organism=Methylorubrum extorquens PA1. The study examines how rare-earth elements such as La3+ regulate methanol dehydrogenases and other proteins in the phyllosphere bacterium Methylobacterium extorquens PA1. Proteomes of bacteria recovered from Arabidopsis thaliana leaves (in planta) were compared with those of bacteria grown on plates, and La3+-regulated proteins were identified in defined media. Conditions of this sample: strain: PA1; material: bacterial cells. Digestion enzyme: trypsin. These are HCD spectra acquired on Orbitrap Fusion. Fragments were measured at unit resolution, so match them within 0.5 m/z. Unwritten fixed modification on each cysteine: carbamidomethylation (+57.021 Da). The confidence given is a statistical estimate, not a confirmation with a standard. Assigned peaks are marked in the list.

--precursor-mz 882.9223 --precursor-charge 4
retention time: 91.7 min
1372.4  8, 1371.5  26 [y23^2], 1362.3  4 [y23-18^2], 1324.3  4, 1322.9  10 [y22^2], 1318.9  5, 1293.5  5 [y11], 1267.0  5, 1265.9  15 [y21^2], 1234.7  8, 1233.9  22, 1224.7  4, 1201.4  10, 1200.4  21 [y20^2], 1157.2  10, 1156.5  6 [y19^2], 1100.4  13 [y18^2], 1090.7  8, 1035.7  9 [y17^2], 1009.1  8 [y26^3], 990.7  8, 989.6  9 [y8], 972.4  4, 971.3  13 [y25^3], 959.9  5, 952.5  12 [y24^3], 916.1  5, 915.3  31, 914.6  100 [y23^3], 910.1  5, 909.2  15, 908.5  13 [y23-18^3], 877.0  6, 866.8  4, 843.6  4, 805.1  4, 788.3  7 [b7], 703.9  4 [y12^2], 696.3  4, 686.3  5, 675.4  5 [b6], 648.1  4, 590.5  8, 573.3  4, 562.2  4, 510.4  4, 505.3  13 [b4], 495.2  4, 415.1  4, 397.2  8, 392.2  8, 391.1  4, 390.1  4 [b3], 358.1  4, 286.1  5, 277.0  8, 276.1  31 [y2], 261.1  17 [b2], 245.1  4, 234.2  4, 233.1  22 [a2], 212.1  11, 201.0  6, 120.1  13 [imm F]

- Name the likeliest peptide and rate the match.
  LFEDIGLPNMSIENDRFMLCGSPEMIKDTR [99%]